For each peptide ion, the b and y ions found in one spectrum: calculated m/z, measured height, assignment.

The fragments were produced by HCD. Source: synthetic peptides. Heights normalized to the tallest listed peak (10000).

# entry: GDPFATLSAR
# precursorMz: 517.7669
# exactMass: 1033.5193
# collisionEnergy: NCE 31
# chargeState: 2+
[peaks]
173.056: 1082 b2
175.119: 2169 y1
270.108: 770 b3
309.682: 81 y6 2+
333.188: 1400 y3
383.216: 176 y7 2+
431.743: 6289 y8 2+
446.272: 1638 y4
488.214: 552 b5
547.320: 4866 y5
589.262: 129 b6
618.357: 10000 y6
765.425: 4795 y7
860.415: 19 b9
862.478: 1367 y8
$$$$

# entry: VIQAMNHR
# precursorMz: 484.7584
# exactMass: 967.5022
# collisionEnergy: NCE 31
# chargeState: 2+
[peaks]
175.119: 6445 y1
213.160: 2815 b2
279.134: 112 y4 2+
312.178: 774 y2
314.653: 59 y5 2+
341.218: 1462 b3
378.682: 923 y6 2+
412.255: 241 b4
426.221: 2554 y3
557.261: 2654 y4
628.298: 6904 y5
756.357: 10000 y6
869.441: 1031 y7
$$$$

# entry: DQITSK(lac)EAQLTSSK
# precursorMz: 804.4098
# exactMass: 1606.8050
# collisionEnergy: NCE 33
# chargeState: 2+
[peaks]
147.113: 536 y1
234.145: 645 y2
244.093: 10000 b2
321.177: 1381 y3
357.177: 1277 b3
422.225: 1805 y4
458.225: 890 b4
532.285: 224 y9 2+
535.309: 1414 y5
626.325: 123 y11 2+
663.367: 629 y6
734.404: 1656 y7
863.447: 2266 y8
945.452: 158 b8
1063.563: 1346 y9
1150.595: 2280 y10
1251.643: 4065 y11
1364.727: 905 y12
$$$$

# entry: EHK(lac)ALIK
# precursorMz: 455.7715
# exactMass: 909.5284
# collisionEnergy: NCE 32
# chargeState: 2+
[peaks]
147.113: 10000 y1
260.197: 1471 y2
267.109: 2688 b2
326.177: 327 b5 2+
373.281: 825 y3
391.250: 2434 y6 2+
444.318: 1375 y4
467.225: 1359 b3
538.262: 869 b4
644.434: 3389 y5
651.346: 2058 b5
764.430: 804 b6
781.493: 267 y6
$$$$

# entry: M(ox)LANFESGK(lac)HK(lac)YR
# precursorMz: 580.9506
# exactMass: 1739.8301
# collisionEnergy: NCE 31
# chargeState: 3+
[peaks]
175.119: 4863 y1
261.127: 5166 b2
332.164: 4126 b3
338.182: 5811 y2
438.240: 2068 y5 2+
510.267: 10000 y7 2+
538.298: 3992 y3
574.788: 4575 y8 2+
593.275: 324 b5
648.323: 6504 y9 2+
675.357: 5249 y4
702.335: 101 b11 2+
705.344: 5010 y10 2+
740.863: 8457 y11 2+
797.405: 612 y12 2+
875.473: 2024 y5
932.495: 3130 y6
1019.527: 6162 y7
1148.569: 2922 y8
1409.681: 209 y10
$$$$

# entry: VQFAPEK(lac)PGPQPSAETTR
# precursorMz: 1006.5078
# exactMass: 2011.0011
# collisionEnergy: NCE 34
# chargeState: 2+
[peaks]
175.119: 338 y1
228.134: 3020 b2
375.203: 1814 b3
377.214: 326 y3
446.240: 285 b4
506.257: 160 y4
570.786: 640 y11 2+
577.294: 164 y5
670.844: 540 y12 2+
761.379: 1646 y7
783.892: 487 y14 2+
872.451: 148 b7
986.490: 702 y9
1043.512: 774 y10
1140.564: 10000 y11
1340.680: 830 y12
1469.723: 269 y13
1566.776: 3879 y14
1637.813: 299 y15
1784.881: 437 y16
$$$$

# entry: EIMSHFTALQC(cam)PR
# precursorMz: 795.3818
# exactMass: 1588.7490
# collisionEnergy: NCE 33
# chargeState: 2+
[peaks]
175.119: 1538 y1
243.134: 2345 b2
272.172: 1035 y2
432.202: 1148 y3
560.261: 1400 y4
565.282: 2812 y9 2+
598.265: 657 b5
608.798: 1820 y10 2+
673.345: 1996 y5
674.318: 1174 y11 2+
744.382: 3425 y6
745.334: 756 b6
845.430: 8262 y7
992.498: 10000 y8
1129.557: 2595 y9
1216.589: 2888 y10
1347.630: 1931 y11
$$$$

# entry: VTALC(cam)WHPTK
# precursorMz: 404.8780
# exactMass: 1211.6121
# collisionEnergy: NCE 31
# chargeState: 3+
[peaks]
147.113: 5651 y1
201.123: 5265 b2
248.160: 3106 y2
272.160: 1096 b3
345.213: 10000 y3
414.695: 2966 y6 2+
471.237: 1777 y7 2+
482.272: 1610 y4
506.755: 1545 y8 2+
545.275: 51 b5
557.279: 1658 y9 2+
668.352: 2409 y5
828.382: 4031 y6
941.466: 2165 y7
$$$$

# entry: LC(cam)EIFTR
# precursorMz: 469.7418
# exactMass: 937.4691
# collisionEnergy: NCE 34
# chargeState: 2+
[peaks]
175.119: 3291 y1
274.122: 1625 b2
276.167: 1073 y2
403.165: 1092 b3
413.200: 366 y6 2+
423.235: 3716 y3
536.319: 5376 y4
665.362: 10000 y5
825.392: 7324 y6
$$$$

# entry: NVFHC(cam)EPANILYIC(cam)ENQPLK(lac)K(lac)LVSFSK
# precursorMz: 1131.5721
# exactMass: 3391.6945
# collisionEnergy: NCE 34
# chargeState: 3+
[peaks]
147.113: 10000 y1
234.145: 3455 y2
381.213: 3687 y3
468.245: 6191 y4
680.398: 3694 y6
880.514: 4309 y7
1290.767: 6685 y10
$$$$